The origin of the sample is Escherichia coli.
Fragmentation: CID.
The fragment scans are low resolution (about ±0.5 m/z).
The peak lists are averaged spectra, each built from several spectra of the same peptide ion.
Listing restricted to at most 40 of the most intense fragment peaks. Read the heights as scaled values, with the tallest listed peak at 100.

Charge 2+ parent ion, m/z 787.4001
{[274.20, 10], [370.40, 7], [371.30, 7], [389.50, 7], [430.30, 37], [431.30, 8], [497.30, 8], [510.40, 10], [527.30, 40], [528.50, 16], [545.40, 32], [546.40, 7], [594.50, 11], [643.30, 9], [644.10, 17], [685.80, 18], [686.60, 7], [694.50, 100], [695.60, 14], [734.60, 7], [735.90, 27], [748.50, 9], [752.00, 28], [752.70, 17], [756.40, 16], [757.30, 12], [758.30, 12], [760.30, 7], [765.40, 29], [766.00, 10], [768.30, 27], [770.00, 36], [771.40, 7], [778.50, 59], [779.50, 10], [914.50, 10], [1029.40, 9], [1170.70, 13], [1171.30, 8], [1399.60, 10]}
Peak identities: 274.20 y2; 430.30 y3; 431.30 y3 isotope; 497.30 b6-H2O; 527.30 y4-H2O; 545.40 y4; 546.40 y4 isotope; 594.50 y11 2+; 643.30 b7; 644.10 y12 2+; 694.50 y13 2+; 756.40 b8; 778.50 parent-H2O 2+; 914.50 b10; 1029.40 b11; 1399.60 b14
Rank 1: GETVGAQLTGDDRVR
Match confidence: 0.99
Chemical formula: C63H108N22O25
Calculated monoisotopic mass: 1572.7856 Da
Bonds covered: 10 of 14
Source protein: Bifunctional protein PutA (putA, P09546)
Stretches of unproven order: G1-E2, G5-Q7, T9-G10